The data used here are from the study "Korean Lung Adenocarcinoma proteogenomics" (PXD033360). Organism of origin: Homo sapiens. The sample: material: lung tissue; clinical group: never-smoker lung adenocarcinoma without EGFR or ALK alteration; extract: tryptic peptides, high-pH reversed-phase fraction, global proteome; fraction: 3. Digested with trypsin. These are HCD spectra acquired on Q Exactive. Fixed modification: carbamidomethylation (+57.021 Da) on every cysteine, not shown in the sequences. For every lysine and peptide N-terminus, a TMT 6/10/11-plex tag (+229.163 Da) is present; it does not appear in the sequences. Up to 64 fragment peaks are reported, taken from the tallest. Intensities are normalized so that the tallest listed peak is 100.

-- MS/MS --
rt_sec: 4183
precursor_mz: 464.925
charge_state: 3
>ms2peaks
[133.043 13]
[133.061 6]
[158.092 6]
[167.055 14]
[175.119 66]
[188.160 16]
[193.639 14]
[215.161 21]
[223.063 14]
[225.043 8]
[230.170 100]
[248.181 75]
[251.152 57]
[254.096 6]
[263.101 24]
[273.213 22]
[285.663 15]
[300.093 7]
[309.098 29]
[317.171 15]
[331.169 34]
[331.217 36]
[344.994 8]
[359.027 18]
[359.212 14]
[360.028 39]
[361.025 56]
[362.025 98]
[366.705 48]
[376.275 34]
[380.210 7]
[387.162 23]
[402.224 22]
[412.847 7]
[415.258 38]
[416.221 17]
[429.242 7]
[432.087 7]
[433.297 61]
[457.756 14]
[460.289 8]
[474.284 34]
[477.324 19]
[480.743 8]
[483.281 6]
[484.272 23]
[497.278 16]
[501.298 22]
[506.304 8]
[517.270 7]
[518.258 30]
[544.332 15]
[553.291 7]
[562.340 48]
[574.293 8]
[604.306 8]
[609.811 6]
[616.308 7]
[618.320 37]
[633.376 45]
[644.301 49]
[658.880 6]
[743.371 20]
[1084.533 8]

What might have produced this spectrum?
RDCVAEGK, 0.99

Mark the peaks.
133.043 imm. C(cam) | 193.639 b1²⁺ | 230.170 tag ion | 251.152 b2²⁺ | 331.169 b3²⁺ | 376.275 y1 | 416.221 b5²⁺ | 433.297 y2 | 480.743 b6²⁺ | 484.272 b2-NH3 | 501.298 b2 | 544.332 y3-H2O | 562.340 y3 | 633.376 y4 | 644.301 b3-NH3 | 743.371 b4-NH3

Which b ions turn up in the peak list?
b1, b2, b3, b5 and b6.

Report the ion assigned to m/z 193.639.
The ion at m/z 193.639 is b1²⁺, corresponding to the first residue (R), charge 2+.

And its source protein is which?
Receptor tyrosine-protein kinase erbB-3 (ERBB3, P21860), residues 491 to 498.

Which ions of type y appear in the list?
y1, y2, y3 and y4.